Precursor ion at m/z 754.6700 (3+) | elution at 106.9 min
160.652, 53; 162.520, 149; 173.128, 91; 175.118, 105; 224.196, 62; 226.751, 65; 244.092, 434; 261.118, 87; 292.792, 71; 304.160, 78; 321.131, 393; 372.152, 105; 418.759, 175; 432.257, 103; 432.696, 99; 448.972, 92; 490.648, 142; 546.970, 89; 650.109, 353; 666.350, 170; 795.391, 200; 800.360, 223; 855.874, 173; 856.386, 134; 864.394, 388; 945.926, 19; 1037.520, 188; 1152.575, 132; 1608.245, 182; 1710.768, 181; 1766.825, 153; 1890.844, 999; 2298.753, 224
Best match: DQQYQDAFNDELESFKER
Estimated confidence: 0.99
Molecular formula: C97H140N26O37
Calculated mass: 2260.9873 Da
Error: +0.4 ppm
Bond coverage: 10 of 17
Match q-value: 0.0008
Neutral mass: 2260.988 Da
Order not shown by the fragments: D1-Q2, D6-D10, E11-L12, S14-F15
Assigned peaks: {"y1": 175.118, "b2": 244.092, "y2": 304.160, "b3": 372.152, "y3": 432.257, "y5": 666.350, "y6": 795.391, "y13++": 800.360, "y14-NH3++": 855.874, "y14++": 864.394, "y15++": 945.926, "y8": 1037.520, "y14-NH3": 1710.768, "y15": 1890.844}

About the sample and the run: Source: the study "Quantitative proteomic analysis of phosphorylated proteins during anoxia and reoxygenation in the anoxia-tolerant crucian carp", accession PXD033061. The biological material was derived from Carassius carassius. Experimental condition: material: brain; extract: phosphopeptides (TiO2 enrichment). Enzyme used for proteolysis: trypsin. The instrument used was Q Exactive.